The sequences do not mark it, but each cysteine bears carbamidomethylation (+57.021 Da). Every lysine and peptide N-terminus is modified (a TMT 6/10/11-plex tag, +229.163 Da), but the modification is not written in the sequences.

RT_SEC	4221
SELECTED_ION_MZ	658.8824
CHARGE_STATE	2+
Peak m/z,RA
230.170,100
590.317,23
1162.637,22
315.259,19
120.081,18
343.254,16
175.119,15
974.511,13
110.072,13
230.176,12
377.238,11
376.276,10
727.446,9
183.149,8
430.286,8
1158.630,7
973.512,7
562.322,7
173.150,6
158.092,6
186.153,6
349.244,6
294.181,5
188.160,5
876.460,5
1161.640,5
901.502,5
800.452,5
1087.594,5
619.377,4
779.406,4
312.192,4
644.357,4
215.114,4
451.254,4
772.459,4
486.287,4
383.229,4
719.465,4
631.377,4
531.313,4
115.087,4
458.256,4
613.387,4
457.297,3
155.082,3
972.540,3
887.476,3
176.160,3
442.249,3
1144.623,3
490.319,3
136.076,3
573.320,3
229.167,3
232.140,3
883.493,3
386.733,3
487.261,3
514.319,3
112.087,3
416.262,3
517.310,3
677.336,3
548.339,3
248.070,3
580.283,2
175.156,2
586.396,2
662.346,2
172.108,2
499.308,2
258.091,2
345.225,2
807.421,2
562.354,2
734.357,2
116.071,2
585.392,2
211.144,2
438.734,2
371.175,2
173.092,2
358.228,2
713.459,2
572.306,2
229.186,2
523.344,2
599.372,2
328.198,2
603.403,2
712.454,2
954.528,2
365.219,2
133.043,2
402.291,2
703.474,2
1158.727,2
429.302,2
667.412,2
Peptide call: LSCPITALGR (confidence 0.99)
PTMs: only the fixed ones
Molecular formula: C54[13C]4H102N15[15N]O16S
Theoretical neutral mass: 1315.7485 Da
Explained intensity: 49%
Residues whose order the peaks leave open: P4-I5
Annotated peaks: y1 175.119; y2 232.140; y3 345.225; y4 416.262; y5 517.310; y7 727.446; y8 887.476; y9 974.511; b1 343.254; b2 430.286; b3 590.317; b5 800.452; b6 901.502; b7 972.540; y1-NH3 158.092; y2-NH3 215.114; y3-NH3 328.198; b3-H2O 572.306; b6-H2O 883.493; b7-H2O 954.528; a1 315.259; a2 402.291; a3 562.322; a5 772.459; int(PIT-H2O) 294.181; int(PIT) 312.192; int(CPI) 371.175; int(PITA) 383.229; imm(R-NH3) 112.087; imm(C(cam)) 133.043; cleaved tag 230.170

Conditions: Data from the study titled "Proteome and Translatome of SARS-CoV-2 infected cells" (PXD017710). The sample originates from Homo sapiens. Proteolysis was carried out with trypsin. Run on Q Exactive HF, fragmented with HCD.